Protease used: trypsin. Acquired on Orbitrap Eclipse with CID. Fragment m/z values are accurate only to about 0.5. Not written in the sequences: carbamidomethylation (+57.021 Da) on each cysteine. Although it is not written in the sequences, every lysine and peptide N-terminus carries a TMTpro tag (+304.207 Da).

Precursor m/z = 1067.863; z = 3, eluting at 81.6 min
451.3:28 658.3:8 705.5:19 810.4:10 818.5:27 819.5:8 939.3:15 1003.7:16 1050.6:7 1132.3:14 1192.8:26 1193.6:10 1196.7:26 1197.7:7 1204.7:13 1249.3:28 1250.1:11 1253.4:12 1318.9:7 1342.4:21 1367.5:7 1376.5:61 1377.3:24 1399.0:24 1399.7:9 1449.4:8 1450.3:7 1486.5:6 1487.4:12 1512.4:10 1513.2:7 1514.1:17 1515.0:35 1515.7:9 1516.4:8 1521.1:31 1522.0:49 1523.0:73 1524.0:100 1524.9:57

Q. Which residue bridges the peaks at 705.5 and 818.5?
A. The separation is 113.0, consistent with leucine or isoleucine (L/I) at residue mass 113.1.

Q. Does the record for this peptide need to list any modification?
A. None.

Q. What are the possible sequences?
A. TLGEIPTYGLAGNREEQEELMDFER
How sure: almost certain

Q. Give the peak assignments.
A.
y3	451.3
b4	705.5
y6	810.4
b5	818.5
b5 isotope	819.5
b15^2+ or y7	939.3
b16^2+	1003.7
y8-H2O	1050.6
b18^2+	1132.3
y20^2+	1192.8
b19^2+	1196.7
y21^2+	1249.3
b20^2+	1253.4
b21^2+	1318.9
y23^2+	1342.4
b22^2+	1376.5
y24^2+	1399.0
b24^2+	1514.1

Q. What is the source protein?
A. U4/U6.U5 tri-snRNP-associated protein 1 (SART1, O43290), residues 562 to 586.

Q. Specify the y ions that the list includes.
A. y3, y6, y20, y21, y23 and y24.

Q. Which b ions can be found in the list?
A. b4, b5, b16, b18, b19, b20, b21, b22 and b24.